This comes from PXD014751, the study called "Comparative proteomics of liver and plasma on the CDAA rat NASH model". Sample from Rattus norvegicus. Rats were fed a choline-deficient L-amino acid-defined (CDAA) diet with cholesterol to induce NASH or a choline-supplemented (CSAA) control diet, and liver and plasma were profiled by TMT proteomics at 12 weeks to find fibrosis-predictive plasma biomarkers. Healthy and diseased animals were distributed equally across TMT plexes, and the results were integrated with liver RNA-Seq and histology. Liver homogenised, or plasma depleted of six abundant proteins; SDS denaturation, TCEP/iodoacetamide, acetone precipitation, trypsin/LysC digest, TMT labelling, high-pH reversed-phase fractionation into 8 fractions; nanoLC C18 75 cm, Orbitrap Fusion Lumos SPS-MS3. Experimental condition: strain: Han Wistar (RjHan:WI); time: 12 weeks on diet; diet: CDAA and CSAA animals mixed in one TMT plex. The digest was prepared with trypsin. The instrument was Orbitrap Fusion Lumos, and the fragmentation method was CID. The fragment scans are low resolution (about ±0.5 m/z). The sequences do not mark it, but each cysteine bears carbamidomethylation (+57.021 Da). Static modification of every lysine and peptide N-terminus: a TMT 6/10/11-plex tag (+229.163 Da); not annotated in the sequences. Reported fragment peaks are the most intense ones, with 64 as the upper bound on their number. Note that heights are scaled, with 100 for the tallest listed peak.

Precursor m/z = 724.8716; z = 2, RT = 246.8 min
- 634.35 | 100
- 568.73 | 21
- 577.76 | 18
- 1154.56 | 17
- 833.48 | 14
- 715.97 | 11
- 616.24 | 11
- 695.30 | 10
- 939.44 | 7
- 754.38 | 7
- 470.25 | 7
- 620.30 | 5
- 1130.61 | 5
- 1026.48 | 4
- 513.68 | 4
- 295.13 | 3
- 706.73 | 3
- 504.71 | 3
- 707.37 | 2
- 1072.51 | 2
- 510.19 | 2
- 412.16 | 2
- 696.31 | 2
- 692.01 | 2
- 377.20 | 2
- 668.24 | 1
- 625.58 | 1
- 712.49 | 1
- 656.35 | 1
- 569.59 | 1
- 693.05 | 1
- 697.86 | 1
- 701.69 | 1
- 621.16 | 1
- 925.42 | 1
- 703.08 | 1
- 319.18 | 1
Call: FFGNPFSQLY (confidence 0.99)
Chemical formula: C69[13C]4H98N13[15N]O17
Organism: Rattus norvegicus
Residues the ladder does not order: F2-N4, P5-F6, L9-Y10
Explained peaks: 295.13 = y2, 510.19 = y4, 754.38 = y6, 1072.51 = y9, 377.20 = b1, 695.30 = b4, 939.44 = b6, 1026.48 = b7, 1154.56 = b8, 715.97 = prec-18^2, 696.31 = b4 iso1